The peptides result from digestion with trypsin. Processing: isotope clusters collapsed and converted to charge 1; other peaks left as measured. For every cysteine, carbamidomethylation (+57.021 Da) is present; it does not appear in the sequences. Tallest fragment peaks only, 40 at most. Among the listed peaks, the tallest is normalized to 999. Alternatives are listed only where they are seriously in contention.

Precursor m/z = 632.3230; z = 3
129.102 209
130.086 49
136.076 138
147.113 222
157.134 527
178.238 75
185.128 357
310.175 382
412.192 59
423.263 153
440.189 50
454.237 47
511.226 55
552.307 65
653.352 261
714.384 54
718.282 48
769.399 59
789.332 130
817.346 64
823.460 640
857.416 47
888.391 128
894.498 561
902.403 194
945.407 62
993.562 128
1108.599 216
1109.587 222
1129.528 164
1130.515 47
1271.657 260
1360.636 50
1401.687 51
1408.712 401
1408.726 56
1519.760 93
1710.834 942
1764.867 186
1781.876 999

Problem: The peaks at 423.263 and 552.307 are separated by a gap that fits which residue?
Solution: It works out to 129.044, which fits glutamate (E) (residue mass 129.043).

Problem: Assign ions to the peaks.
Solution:
- 129.102: y1-H2O
- 130.086: y1-NH3
- 136.076: imm Y
- 147.113: y1
- 157.134: a2
- 185.128: b2
- 310.175: y2
- 423.263: y3
- 440.189: internal SSQH
- 552.307: y4
- 653.352: y5
- 823.460: y7
- 894.498: y8
- 902.403: b8
- 993.562: y9
- 1108.599: y10
- 1129.528: b11
- 1271.657: y11
- 1408.712: y12
- 1519.760: y13-NH3
- 1710.834: y15
- 1764.867: y16-NH3
- 1781.876: y16

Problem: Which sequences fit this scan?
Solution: IASSQHYDVAGLTEIYK
Match probability: 0.99

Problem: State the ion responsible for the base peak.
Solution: The peak at m/z 1781.876 belongs to y16, i.e. the last 16 residues (ASSQHYDVAGLTEIYK), charge 1+.

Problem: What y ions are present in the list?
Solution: y1, y2, y3, y4, y5, y7, y8, y9, y10, y11, y12, y15 and y16.